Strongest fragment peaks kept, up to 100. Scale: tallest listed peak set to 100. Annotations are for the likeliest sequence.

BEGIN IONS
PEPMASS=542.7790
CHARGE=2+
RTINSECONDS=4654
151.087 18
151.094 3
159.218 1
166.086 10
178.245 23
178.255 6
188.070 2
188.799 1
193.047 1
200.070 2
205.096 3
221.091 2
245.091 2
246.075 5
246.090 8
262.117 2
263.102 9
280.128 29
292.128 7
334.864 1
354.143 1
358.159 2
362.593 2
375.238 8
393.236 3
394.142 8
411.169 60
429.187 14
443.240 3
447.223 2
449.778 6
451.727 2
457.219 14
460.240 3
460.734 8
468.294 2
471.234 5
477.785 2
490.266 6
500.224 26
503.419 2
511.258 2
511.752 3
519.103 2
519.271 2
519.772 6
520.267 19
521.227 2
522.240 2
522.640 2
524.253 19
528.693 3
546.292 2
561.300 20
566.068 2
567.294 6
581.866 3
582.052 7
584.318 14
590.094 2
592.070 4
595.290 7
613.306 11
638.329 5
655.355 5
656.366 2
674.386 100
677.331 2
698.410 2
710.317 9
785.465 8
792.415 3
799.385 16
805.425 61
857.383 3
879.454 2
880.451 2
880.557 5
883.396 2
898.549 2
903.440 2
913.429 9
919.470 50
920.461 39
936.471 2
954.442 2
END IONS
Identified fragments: 166.086 y1 | 280.128 y2 | 411.169 y3 | 524.253 y4 | 595.290 y5 | 710.317 y6 | 857.383 y7 | 375.238 b3 | 490.266 b4 | 561.300 b5 | 674.386 b6 | 805.425 b7 | 919.470 b8 | 460.240 b8 2+ | 262.117 y2-H2O | 263.102 y2-NH3 | 394.142 y3-NH3 | 451.727 b8-NH3 2+ | 246.090 int(MN) | 447.223 int(FDAI)
Top candidate: KVFDAIMNF (near certain, 99%)
Mods: none | Matched intensity: 53% | Bonds covered: 7 of 8 | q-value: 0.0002 | Organism: Homo sapiens | Observed mass: 1083.543 Da
Probable co-eluting peptide: GLNWLAHSW (2+, m/z 542.27): 205.096 y1 | 292.128 y2 | 429.187 y3 | 471.234 b4 | 500.224 y4 | 584.318 b5 | 613.306 y5 | 655.355 b6 | 792.415 b7 | 799.385 y6 | 913.429 y7

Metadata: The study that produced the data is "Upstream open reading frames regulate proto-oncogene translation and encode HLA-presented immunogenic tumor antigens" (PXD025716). The sample was obtained from Homo sapiens. Experimental condition: material: CD34-enriched hematopoietic progenitor cells from mobilized blood; clinical group: benign (no hematological malignancy); extract: HLA class I peptides (W6/32 immunoaffinity); method: nano-LC-MS/MS, Orbitrap Fusion Lumos, CID, positive. No protease step here; the peptides were measured undigested. Acquired with CID fragmentation.